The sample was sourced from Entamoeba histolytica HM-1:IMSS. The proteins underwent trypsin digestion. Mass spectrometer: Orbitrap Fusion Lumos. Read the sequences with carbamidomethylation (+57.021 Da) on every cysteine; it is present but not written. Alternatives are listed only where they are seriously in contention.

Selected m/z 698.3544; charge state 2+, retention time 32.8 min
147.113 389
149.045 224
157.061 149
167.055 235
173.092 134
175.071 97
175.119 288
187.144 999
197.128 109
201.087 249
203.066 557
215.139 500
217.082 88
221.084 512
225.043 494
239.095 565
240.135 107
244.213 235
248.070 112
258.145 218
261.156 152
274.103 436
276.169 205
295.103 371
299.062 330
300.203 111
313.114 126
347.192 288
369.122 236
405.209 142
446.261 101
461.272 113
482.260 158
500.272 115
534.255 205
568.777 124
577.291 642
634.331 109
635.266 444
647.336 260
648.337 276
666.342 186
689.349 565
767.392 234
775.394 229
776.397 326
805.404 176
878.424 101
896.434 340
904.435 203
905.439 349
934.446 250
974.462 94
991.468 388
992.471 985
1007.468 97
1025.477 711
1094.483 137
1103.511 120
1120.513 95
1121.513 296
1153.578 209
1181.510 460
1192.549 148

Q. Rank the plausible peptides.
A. ELKEETGYVAEK
Chance of being right: 0.99

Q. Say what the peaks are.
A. 147.113 -> y1, 215.139 -> a2, 258.145 -> y2-H2O, 347.192 -> y3, 446.261 -> y4, 482.260 -> b4-H2O, 500.272 -> b4, 568.777 -> y10-NH3^2, 577.291 -> y10^2, 648.337 -> y6-H2O, 666.342 -> y6, 689.349 -> precursor-H2O^2, 767.392 -> y7, 878.424 -> y8-H2O, 896.434 -> y8, 1007.468 -> y9-H2O, 1025.477 -> y9, 1153.578 -> y10

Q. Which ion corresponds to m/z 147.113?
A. The ion y1 gives the peak at m/z 147.113; it corresponds to the last residue (K), charge 1+.

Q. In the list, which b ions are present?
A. b4.